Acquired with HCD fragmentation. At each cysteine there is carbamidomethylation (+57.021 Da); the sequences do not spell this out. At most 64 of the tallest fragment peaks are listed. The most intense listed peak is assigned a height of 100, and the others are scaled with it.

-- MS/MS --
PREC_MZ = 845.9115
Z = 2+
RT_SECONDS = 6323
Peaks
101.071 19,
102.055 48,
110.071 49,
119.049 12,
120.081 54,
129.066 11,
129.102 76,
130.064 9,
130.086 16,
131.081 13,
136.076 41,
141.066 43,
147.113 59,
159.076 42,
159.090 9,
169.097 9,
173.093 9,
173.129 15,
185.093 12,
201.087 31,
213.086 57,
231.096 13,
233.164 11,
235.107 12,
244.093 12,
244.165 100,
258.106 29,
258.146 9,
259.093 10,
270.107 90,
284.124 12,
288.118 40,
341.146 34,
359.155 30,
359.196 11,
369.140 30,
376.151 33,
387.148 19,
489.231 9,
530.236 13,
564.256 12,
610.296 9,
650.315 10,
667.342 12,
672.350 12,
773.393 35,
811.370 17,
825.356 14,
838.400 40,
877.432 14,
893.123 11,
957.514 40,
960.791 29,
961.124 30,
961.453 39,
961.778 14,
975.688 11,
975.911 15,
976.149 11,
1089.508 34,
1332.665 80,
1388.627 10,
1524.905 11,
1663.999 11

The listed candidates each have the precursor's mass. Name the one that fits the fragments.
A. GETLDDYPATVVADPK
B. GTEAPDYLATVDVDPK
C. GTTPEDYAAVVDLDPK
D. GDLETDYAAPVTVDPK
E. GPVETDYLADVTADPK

Option B.

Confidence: confident
Fragment annotation: 102.06 is immonium E, 129.10 is y1-18, 130.09 is y1-17, 131.08 is a2, 136.08 is immonium Y, 141.07 is b2-18, 147.11 is y1, 159.08 is b2, 169.10 is internal AP, 173.09 is internal AT, 185.09 is internal PD-28, 201.09 is internal EA, 213.09 is internal PD, 231.10 is internal TE, 244.17 is y2, 270.11 is b3-18, 284.12 is internal APD, 288.12 is b3, 341.15 is b4-18, 359.16 is b4, 359.20 is y3, 376.15 is internal PDY, 489.23 is internal PDYL, 672.35 is y6, 773.39 is y7, 957.51 is y9, 1332.67 is y12